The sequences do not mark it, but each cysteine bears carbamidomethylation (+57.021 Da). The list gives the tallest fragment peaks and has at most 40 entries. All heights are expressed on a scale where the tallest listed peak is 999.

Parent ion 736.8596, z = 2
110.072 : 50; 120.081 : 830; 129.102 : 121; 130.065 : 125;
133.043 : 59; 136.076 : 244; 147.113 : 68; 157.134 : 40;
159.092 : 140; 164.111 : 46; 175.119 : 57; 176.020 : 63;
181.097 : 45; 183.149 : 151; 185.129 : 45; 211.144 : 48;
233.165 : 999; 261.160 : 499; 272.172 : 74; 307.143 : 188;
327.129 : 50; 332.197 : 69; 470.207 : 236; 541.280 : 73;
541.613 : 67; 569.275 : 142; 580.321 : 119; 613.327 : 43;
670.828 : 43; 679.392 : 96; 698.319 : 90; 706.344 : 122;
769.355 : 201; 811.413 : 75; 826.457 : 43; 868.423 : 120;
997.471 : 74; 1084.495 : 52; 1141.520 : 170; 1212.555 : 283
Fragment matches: imm(F) 120.081, y1-18 129.102, imm(C(cam)) 133.043, imm(Y) 136.076, y1 147.113, int(LA-28) 157.134, int(LA) 185.129, a2 233.165, b2 261.160, y2 307.143, b3 332.197, y3 470.207, y4 569.275, y5 698.319, y6 769.355, y7 868.423, y8 997.471, y9 1084.495, y10 1141.520, y11 1212.555
Likeliest peptide: FLAGSEVAEVYCK, very high
Molecular formula: C66H101N15O21S
Error: +2.0 ppm
Cleavages seen: 11 of 12
Protein match: Inositol 2-dehydrogenase (Esi_0022_0162, D8LIK6)
Measured neutral mass: 1471.705 Da
Order not fixed by the main ion series: F1-L2

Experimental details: Sample species: Ectocarpus siliculosus. Experimental condition: strain: Ec32; material: histones from isolated nuclei; extract: acid-extracted histones, SDS-PAGE gel band, protease digest. The peptides result from digestion with trypsin. Spectra from Q Exactive HF-X, fragmentation method HCD.